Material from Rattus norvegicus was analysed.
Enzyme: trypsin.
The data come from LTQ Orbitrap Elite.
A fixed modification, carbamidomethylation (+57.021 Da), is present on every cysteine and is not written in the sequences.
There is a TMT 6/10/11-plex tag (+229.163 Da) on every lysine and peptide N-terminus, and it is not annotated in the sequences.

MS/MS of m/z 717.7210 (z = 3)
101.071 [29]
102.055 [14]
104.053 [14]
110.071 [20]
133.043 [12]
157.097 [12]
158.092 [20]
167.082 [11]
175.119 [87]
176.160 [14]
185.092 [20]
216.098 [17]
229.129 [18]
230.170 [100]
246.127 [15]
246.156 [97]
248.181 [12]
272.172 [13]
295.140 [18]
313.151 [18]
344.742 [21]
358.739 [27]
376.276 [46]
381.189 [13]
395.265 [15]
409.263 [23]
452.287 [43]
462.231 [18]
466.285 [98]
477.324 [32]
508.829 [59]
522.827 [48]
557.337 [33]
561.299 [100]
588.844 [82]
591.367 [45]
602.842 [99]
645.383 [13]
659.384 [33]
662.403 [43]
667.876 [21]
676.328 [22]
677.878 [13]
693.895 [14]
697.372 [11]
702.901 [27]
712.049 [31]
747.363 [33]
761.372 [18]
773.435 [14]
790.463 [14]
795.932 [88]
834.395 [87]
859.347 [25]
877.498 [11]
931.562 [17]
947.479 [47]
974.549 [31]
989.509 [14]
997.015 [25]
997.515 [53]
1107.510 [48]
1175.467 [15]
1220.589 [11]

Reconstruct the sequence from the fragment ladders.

Precursor m/z 717.7210, charge 3+, neutral mass 2150.141 Da.

Start at 19.018 (water plus a proton) and follow the y series from the C-terminus:
y1 175.119: +156.101 = R
y2 246.156: +71.037 = A
y4 462.231: +216.075 = tentatively D + T, or E + S, order unknown
y5 561.299: +99.068 = V
y6 676.328: +115.029 = D
y7 747.363: +71.035 = A
y8 834.395: +87.032 = S
y9 947.479: +113.084 = L/I
y10 1107.510: +160.031 = C(+57.02)
y11 1220.589: +113.079 = L/I
Beyond the last y ion, up to the whole peptide (MH+): 930.56 = unidentified residues

Reading, N- to C-terminus: [gap 930.56]LCLSADV[gap 216.075]AR (unresolved stretches are given as masses). L = Leu or Ile.

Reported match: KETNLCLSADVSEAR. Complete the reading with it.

- [TMT6plex]-K[TMT6plex]ETN: calculated 930.554, observed 930.56
- SE: calculated 216.075, observed 216.075
Whole peptide: calculated 2150.141 Da, measured 2150.141.

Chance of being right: 0.99
Peak identities: y(1) (175.119) | y(2) (246.156) | y(4) (462.231) | y(5) (561.299) | y(6) (676.328) | y(7) (747.363) | y(8) (834.395) | y(9) (947.479) | y(10) (1107.510) | y(11) (1220.589) | b(2) 2+ (358.739) | b(3) 2+ (409.263) | b(4) (931.562) | b(4) 2+ (466.285) | b(5) 2+ (522.827) | b(6) 2+ (602.842) | b(7) 2+ (659.384) | b(8) 2+ (702.901) | b(10) 2+ (795.932) | y(1)-NH3 (158.092) | y(2)-NH3 (229.129) | b(8)-H2O 2+ (693.895) | precursor-NH3 3+ (712.049) | int(TN) (216.098) | imm E (102.055) | imm C(cam) (133.043) | tag ion (230.170)